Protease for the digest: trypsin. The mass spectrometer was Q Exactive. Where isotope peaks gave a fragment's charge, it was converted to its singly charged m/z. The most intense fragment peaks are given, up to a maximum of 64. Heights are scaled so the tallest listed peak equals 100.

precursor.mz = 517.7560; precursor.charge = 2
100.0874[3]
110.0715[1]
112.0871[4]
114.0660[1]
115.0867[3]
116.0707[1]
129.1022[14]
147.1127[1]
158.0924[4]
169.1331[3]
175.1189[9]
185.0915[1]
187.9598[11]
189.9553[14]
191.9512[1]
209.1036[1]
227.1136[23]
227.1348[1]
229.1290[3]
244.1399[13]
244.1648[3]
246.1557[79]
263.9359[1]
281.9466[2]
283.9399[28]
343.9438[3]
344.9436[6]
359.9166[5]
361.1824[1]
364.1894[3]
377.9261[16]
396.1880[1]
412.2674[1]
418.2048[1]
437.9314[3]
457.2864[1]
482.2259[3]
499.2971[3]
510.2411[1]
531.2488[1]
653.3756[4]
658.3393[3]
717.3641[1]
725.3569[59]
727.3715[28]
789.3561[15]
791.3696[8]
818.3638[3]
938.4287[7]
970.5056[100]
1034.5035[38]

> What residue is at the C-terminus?
R, that is, arginine.

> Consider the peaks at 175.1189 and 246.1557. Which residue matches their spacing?
The residue matching the gap of 71.0368 is alanine (A), residue mass 71.0371.

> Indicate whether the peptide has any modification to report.
Yes, list oxidation on M6.

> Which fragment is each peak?
imm R-NH3 = 112.09 | y1-NH3 = 158.09 | y1 = 175.12 | b2-NH3 = 227.11 | y2-NH3 = 229.13 | b2 = 244.14 | y2 = 246.16 | y3 = 361.18 | y7-CH4SO^2 = 364.19 | y7^2 = 396.19 | y5-CH4SO = 531.25 | b7-CH4SO = 725.36 | y7-CH4SO = 727.37 | b7 = 789.36 | y7 = 791.37 | prec = 1034.50

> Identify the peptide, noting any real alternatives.
SRPVSM(+15.99)DAR - 0.98

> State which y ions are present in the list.
y1, y2, y3 and y7.

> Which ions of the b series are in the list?
b2 and b7.